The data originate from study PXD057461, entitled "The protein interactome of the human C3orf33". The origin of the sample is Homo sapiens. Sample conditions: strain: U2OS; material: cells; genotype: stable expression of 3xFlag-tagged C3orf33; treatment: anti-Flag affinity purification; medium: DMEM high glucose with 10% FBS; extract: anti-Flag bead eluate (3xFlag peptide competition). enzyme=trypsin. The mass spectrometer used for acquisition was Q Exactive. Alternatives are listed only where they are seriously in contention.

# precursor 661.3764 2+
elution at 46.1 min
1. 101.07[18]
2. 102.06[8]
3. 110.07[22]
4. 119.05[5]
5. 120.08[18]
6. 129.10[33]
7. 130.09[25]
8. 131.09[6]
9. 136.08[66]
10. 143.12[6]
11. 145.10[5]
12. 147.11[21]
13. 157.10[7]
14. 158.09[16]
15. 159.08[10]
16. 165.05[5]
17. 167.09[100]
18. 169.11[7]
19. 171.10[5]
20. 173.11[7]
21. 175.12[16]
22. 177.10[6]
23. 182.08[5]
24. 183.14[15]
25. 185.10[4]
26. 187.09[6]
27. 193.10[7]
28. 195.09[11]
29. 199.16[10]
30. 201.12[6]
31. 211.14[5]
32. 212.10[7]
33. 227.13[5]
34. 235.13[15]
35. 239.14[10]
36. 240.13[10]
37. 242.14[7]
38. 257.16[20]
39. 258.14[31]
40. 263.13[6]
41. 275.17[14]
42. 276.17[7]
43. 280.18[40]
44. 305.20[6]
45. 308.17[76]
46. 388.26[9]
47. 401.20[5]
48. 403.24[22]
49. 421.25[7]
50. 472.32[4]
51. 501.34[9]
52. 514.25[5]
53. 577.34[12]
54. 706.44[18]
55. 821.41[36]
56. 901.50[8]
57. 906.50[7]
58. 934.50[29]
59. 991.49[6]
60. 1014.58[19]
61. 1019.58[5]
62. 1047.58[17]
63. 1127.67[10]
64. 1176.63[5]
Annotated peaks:
y1 +K 147.11
y2 +Q 275.17
y3 +L 388.26
y4 +L 501.34
y8 901.50
y9 +L 1014.58
y10 +L 1127.67
b2 +H[Carbamidomethyl]L 308.17
b3 +L 421.25
b5 +GV 577.34
b7 +ED 821.41
b8 +L 934.50
b9 +L 1047.58
y1-17 130.09
y2-17 258.14
a1 167.09
a2 280.18
a8 906.50
imm Q 101.07
imm E 102.06
imm H 110.07
Ranked matches:
* H[Carbamidomethyl]LLGVEDLLQK (prob. 70%)
* [Carbamidomethyl]-HLLGVEDLLQK (prob. 20%)
The peaks do not settle the modification site.
Precursor neutral mass: 1320.738 Da